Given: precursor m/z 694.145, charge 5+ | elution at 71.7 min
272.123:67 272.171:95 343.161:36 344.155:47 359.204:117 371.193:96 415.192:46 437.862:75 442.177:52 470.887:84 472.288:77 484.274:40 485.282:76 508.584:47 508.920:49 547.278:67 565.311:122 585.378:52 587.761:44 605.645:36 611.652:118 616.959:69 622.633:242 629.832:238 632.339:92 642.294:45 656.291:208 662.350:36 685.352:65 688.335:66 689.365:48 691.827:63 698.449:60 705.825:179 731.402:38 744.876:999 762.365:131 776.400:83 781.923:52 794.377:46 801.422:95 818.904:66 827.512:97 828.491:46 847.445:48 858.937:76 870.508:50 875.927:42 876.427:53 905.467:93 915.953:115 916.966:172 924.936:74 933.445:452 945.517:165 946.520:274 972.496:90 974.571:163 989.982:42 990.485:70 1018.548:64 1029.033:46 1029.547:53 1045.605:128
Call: KGEREEMQDAHVILNDITEECRPPSSLITR
Probability: 0.90
Modified residues: none | Molecular formula: C144H240N44O51S2 | Intensity explained: 58% | Protein: Integrin-linked kinase-associated serine/threonine phosphatase 2C (ILKAP, Q9H0C8) | Taxon: Homo sapiens | Precursor neutral mass: 3465.689 Da
Annotated peaks: 272.123 -> internal PSS, 343.161 -> internal LND, 415.192 -> internal ERE, 437.862 -> b11+++, 470.887 -> b12+++, 508.584 -> b13+++, 508.920 -> b13+++ 13C, 565.311 -> y10++, 587.761 -> b10++, 622.633 -> b16+++, 629.832 -> y11++, 656.291 -> b11++, 685.352 -> y12-H2O++, 705.825 -> b12++, 744.876 -> y13++, 762.365 -> b13++, 801.422 -> y14++, 818.904 -> b14++, 858.937 -> y15++, 870.508 -> y8, 875.927 -> b15++, 876.427 -> b15++ 13C, 915.953 -> y16++, 924.936 -> b16-NH3++, 933.445 -> b16++, 972.496 -> y17++, 989.982 -> b17++, 990.485 -> b17++ 13C, 1029.033 -> y18++

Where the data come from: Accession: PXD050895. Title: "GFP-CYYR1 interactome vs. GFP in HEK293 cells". Biological source: Homo sapiens. Conditions of this sample: strain: HEK293; material: cell lysate; extract: GFP-Trap affinity pull-down. Cleaved with trypsin. Fragment spectra were generated by HCD and measured on Q Exactive HF-X.